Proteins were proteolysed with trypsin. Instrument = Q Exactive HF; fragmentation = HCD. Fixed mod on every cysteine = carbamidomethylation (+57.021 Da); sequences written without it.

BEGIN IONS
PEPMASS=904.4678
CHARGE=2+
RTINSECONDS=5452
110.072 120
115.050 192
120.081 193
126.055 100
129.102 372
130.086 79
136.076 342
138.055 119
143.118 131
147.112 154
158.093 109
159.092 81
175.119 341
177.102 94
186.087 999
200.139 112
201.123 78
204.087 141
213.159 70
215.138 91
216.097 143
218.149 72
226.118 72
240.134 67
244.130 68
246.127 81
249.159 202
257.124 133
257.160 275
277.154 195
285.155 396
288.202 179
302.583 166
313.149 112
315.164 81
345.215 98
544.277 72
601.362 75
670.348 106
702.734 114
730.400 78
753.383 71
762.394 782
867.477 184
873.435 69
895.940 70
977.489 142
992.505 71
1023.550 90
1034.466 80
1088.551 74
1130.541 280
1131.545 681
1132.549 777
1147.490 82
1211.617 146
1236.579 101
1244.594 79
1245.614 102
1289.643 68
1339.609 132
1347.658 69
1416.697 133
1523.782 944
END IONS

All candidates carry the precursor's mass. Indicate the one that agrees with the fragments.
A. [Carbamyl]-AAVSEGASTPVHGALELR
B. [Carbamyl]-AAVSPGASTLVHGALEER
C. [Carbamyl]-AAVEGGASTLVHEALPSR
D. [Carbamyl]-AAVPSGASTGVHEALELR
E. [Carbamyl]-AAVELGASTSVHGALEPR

Choice D, [Carbamyl]-AAVPSGASTGVHEALELR. How many b and y ions match? 8 for A, 9 for B, 6 for C, 13 for D and 6 for E.

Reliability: 90%
Ions assigned: {"b2": 186.09, "y15": 1523.78, "y15^2": 762.39, "b3": 285.16, "y1": 175.12, "a3": 257.16, "b1": 115.05, "y7": 867.48, "y2": 288.20, "y11": 1211.62, "internal-SGA": 216.10, "imm H": 110.07, "internal-PSGA": 313.15, "a2": 158.09, "y13^2": 670.35, "y9": 1023.55, "y6": 730.40, "y5": 601.36, "y15-18^2": 753.38, "prec-17^2": 895.94}